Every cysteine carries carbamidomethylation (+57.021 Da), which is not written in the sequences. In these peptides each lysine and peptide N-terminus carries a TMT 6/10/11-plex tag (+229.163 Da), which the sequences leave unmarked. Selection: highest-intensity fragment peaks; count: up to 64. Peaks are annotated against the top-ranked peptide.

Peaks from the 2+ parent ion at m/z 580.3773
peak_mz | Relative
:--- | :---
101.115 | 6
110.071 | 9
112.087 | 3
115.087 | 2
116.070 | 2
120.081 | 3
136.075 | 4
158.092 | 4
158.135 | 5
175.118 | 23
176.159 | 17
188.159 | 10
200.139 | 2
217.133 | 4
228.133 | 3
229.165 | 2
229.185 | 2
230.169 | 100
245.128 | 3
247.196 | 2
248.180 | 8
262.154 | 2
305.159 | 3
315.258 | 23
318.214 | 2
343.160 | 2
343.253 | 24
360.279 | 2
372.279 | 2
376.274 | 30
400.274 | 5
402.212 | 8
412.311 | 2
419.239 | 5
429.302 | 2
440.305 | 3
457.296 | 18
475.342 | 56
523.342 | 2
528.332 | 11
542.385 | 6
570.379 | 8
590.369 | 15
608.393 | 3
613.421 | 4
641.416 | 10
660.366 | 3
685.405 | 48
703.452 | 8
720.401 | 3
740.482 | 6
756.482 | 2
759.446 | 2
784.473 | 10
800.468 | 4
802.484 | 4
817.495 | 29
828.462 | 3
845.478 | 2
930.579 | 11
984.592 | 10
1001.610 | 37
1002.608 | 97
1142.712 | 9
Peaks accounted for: y1 +K 376.27; y2 +V 475.34; y3 +D 590.37; y4 +L 703.45; y6 +GG 817.50; b1 +L 343.25; b2 +G 400.27; b3 +G 457.30; b4 +L 570.38; b5 +D 685.41; b6 +V 784.47; y6-NH3 800.47; a1 315.26; a2 372.28; a3 429.30; a4 542.39; a6 756.48; int. GGL 228.13; int. GGLD 343.16; whole tag 230.17
Call: LGGLDVK (0.70)
Observed mass: 1158.740 Da

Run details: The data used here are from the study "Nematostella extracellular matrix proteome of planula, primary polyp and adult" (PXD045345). The sample derives from Nematostella vectensis. Conditions of this sample: material: decellularized mesoglea (extracellular matrix). Digestion protease: trypsin. These spectra were measured on Q Exactive.